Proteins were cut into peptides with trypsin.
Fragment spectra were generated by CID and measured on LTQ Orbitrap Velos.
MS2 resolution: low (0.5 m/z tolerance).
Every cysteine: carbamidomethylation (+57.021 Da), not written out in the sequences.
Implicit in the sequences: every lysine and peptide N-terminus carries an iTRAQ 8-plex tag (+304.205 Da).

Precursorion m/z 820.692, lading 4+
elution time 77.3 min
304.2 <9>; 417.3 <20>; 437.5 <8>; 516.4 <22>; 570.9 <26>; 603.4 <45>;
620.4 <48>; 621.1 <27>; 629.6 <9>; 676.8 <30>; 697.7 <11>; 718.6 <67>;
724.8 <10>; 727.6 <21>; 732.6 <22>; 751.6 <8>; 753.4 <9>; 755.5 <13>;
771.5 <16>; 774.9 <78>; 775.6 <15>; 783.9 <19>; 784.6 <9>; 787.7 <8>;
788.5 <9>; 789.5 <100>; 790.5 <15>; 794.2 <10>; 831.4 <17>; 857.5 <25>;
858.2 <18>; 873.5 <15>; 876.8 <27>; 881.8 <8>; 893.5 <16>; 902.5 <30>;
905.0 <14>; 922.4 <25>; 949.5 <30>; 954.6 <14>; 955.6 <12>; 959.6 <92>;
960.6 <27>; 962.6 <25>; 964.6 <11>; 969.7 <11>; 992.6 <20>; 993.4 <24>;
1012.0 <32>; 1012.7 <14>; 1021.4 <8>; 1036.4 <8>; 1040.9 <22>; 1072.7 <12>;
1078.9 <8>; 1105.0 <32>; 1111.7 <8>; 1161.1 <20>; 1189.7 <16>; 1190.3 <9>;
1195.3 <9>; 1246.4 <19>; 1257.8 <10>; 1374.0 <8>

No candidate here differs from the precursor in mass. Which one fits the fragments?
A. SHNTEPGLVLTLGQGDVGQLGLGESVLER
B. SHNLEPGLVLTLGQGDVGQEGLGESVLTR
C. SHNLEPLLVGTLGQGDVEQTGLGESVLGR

Best fit: A
Matching b and y ions: 30 for A, 2 for B and 2 for C.

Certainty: very strong, 99%
Fragment matches: y2 304.2; y3 417.3; b5 2+ 437.5; y4 516.4; b8 2+ 570.9; y5 603.4; b9 2+ 620.4; y12 2+ 629.6; b11 2+ or y14-H2O 2+ 727.6; y6 732.6; y7-H2O 771.5; y7 789.5; y7 isotope 790.5; y17 2+ 857.5; b5 873.5; b14 2+ 876.8; y8 902.5; b15 2+ or y18-H2O 2+ 905.0; y9 959.6; y9 isotope 960.6; b16 2+ 962.6; y19 2+ 964.6; b17 2+ 1012.0; y20 2+ 1021.4; b18 2+ 1040.9; y10 1072.7; b19 2+ 1105.0; b20 2+ 1161.1; b21 2+ 1189.7; y24-H2O 2+ 1195.3; b22 2+ 1246.4; y12 1257.8; b25-H2O 2+ 1374.0